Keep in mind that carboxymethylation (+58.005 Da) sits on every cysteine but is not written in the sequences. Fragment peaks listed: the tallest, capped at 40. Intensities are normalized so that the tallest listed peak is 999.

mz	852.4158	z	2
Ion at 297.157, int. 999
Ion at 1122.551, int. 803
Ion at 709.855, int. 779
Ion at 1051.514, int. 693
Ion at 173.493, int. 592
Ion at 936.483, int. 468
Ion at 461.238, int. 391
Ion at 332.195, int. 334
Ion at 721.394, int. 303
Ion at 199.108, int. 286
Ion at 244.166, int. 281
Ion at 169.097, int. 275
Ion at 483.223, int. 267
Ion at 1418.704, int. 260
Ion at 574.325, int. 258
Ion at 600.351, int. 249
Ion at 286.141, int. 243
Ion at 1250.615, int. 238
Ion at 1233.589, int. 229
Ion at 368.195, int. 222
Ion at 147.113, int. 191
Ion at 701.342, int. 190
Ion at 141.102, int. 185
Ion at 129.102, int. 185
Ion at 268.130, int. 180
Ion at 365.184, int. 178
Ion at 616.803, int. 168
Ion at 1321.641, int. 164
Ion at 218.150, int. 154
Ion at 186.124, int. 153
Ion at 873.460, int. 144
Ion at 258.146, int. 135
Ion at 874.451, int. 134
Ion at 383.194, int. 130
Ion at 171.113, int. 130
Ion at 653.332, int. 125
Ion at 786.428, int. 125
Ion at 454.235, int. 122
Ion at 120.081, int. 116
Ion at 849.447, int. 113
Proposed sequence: (+27.99)-GLSPAQADSQFLENAK - 80%; alternatively GLS(+27.99)PAQADSQFLENAK - 5%; alternatively anything else - 15%
Same sequence; the site is what is uncertain.
From protein: Band 4.1-like protein 2 (EPB41L2, O43491); Protein positions: 384-399; Observed mass: 1702.817 Da
What each peak is (first sequence):
120.08 imm(F)
129.10 y1-H2O
141.10 internal PA-CO
147.11 y1
169.10 internal PA
171.11 a2
199.11 b2
218.15 y2
258.15 a3
268.13 b3-H2O
286.14 b3
297.16 internal PAQ
332.20 y3
365.18 b4-H2O
368.20 internal PAQA
383.19 b4
454.24 b5
461.24 y4
483.22 internal PAQAD
574.33 y5
616.80 y11-H2O(2+)
653.33 b7
701.34 y13-NH3(2+)
709.86 y13(2+)
721.39 y6
849.45 y7
936.48 y8
1051.51 y9
1122.55 y10
1233.59 y11-NH3
1250.62 y11
1321.64 y12
1418.70 y13

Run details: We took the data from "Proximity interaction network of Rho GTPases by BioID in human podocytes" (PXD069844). Sample species: Homo sapiens. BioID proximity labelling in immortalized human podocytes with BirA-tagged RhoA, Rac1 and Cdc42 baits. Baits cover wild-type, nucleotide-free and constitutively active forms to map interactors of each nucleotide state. The sample: material: immortalized podocytes, streptavidin pulldown; treatment: BioID bait Cdc42; genotype: wild type. Protease for the digest: trypsin. MS instrument: Orbitrap Fusion.